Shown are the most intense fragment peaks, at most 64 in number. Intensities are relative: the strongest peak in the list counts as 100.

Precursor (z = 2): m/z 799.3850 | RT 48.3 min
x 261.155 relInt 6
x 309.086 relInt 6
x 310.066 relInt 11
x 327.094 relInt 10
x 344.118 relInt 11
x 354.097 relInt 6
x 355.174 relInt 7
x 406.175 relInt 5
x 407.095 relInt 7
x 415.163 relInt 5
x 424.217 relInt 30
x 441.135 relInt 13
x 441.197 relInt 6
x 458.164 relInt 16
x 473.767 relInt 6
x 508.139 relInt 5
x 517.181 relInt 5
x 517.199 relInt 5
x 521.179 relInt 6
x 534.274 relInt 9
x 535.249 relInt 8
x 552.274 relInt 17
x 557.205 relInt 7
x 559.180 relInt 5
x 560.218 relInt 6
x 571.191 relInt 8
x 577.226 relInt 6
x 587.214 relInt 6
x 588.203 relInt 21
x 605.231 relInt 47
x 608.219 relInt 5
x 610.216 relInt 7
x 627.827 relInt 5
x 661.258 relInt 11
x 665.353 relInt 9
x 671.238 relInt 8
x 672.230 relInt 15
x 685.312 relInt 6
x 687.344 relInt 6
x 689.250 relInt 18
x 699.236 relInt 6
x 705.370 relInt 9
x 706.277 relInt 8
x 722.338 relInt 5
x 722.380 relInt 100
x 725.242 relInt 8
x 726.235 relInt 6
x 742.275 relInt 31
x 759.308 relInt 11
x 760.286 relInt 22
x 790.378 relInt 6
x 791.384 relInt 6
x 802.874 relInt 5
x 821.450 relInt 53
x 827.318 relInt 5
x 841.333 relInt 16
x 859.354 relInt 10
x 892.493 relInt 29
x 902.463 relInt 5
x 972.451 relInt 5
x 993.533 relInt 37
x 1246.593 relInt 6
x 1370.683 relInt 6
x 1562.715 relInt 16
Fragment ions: [(261.155, "y2 +NK"), (424.217, "y3 +Y"), (552.274, "y4 +Q"), (665.353, "y5 +I"), (722.380, "y6 +G"), (821.450, "y7 +V"), (892.493, "y8 +A"), (993.533, "y9 +T"), (627.827, "y11^2 +NF"), (344.118, "b3 +NND"), (458.164, "b4 +N"), (605.231, "b5 +F"), (706.277, "b6 +T"), (535.249, "y4-17"), (327.094, "b3-17"), (441.135, "b4-17"), (587.214, "b5-18"), (588.203, "b5-17"), (689.250, "b6-17"), (759.308, "b7-18"), (760.286, "b7-17"), (859.354, "b8-17"), (790.378, "precursor-18^2")]
Match: NNDNFTAVGIQYNK
Estimated probability: 0.99
Mods: none
Calculated mass: 1596.7532 Da
Precursor mass error: +1.4 ppm
Share of listed intensity explained: 61%
Backbone bonds with an ion: 10 of 13
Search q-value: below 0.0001
From protein: TonB-linked outer membrane protein, SusC/RagA family (SAMN05444388_11091, A0A1M5SQC9)
Protein positions: 740-753
Species: Flavobacterium johnsoniae
Precursor neutral mass: 1596.755 Da
Residues whose order the peaks leave open: N1-D3, N13-K14

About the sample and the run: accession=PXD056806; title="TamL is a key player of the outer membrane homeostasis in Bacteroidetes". Source organism: Flavobacterium johnsoniae. Conditions of this sample: medium: CYE medium. Peptides were produced with trypsin as the protease. Mass spectrometer: timsTOF Pro.